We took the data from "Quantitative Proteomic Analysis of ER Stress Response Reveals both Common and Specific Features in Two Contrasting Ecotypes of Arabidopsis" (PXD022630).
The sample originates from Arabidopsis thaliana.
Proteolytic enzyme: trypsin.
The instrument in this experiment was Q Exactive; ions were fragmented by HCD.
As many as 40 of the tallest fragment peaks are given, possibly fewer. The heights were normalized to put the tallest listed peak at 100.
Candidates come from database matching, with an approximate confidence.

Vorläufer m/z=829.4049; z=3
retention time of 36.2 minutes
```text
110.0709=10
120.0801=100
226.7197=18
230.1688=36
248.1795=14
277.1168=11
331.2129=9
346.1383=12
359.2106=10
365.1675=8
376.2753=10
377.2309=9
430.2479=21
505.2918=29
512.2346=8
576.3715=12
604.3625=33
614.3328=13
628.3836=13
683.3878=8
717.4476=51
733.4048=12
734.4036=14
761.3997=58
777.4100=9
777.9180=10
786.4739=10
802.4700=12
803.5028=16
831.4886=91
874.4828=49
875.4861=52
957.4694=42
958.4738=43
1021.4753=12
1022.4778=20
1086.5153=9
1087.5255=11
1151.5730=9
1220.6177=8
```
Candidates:
1. (tmt)-EAPSFLFESVEPGSQM(ox)SSVGR (confidence 90%)
Molecular formula: C105[13C]4H169N26[15N]O37S
Theoretical neutral mass: 2485.1998 Da
Error: -2.8 ppm
Cleavages seen: 6 of 20
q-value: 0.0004
Neutral mass: 2485.193 Da
Residues whose order the peaks leave open: P3-S4, F7-E11, P12-R21
Peak assignments: 120.08 is F immonium, 230.17 is whole tag, 359.21 is b(1), 430.25 is b(2), 614.33 is b(4), 733.40 is a(5), 761.40 is b(5), 874.48 is b(6), 875.49 is b(6) isotope, 957.47 is y(10)-CH4SO, 958.47 is y(10)-CH4SO isotope, 1021.48 is y(10), 1086.52 is y(11)-CH4SO, 1087.53 is y(11)-CH4SO isotope